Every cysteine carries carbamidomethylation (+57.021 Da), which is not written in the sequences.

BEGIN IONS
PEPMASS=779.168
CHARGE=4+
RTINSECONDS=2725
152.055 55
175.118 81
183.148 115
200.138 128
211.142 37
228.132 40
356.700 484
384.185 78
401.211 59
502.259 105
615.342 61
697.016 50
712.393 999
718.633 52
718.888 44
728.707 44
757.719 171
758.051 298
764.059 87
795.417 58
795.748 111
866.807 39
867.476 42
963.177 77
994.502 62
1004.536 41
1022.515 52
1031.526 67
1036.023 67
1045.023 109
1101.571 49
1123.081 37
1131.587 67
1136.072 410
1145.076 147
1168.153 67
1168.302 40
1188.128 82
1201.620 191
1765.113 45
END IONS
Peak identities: 175.12 = y1+; 183.15 = int. IP-CO; 200.14 = a2+; 211.14 = int. IP; 228.13 = b2+; 356.70 = y6++; 384.19 = y3-NH3+; 401.21 = y3+; 502.26 = y4+; 615.34 = y5+; 697.02 = b18+++; 712.39 = y6+; 994.50 = b17++; 1036.02 = b18-H2O++; 1045.02 = b18++; 1101.57 = b19++; 1136.07 = b20-H2O++; 1145.08 = b20++; 1201.62 = b21++
Best candidate: NLTQDEMQRMSTRVLLATLSIPITPER
Confidence: 0.90
Modifications: none
Formula: C132H229N39O43S2
Calculated mass: 3112.6373 Da
Share of listed intensity explained: 67%
Bond coverage: 10 of 26
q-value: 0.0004

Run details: enzyme=trypsin. Fragmentation used: HCD.